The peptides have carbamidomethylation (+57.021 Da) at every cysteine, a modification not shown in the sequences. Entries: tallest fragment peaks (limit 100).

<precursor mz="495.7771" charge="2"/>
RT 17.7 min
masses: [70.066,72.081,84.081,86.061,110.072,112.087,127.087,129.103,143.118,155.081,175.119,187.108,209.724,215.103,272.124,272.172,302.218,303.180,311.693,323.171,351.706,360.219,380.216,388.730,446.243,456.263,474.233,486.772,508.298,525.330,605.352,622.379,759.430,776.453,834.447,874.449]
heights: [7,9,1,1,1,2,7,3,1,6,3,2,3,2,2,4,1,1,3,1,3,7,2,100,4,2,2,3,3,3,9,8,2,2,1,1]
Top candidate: VDGPPPRPR, 0.99
Formula: C43H71N15O12; Error: -1.0 ppm; Matched intensity: 92%; Order not fixed by the main ion series: P6-R7
Ion assignments: [(388.730, "y7 2+"), (605.352, "y5-NH3"), (72.081, "imm. V"), (622.379, "y5"), (360.219, "y6 2+"), (127.087, "int(GP-CO)"), (70.066, "imm. P"), (155.081, "int(GP)"), (446.243, "y8 2+"), (272.172, "y2"), (486.772, "prec-H2O 2+"), (508.298, "y4-NH3"), (351.706, "y6-NH3 2+"), (525.330, "y4"), (311.693, "y5 2+"), (175.119, "y1"), (272.124, "b3"), (380.216, "y7-NH3 2+"), (776.453, "y7"), (759.430, "y7-NH3"), (215.103, "b2"), (187.108, "a2"), (112.087, "imm. R-NH3"), (874.449, "y8-NH3"), (303.180, "y5-NH3 2+")]

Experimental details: The analysed material came from Ursus arctos arctos. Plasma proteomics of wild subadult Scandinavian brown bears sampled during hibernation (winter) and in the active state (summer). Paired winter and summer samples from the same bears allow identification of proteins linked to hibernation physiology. EDTA plasma denatured with deoxycholate, reduced, alkylated, 50K MWCO filtration, permeate trypsin digested, StageTip desalted; nanoLC (C18, 60 min gradient) Q Exactive HF, data-dependent top-20 HCD, positive mode. Recorded for this sample: material: blood plasma (EDTA); extract: 50K MWCO filter permeate. The protease here was trypsin. Run on Q Exactive HF, fragmented with HCD.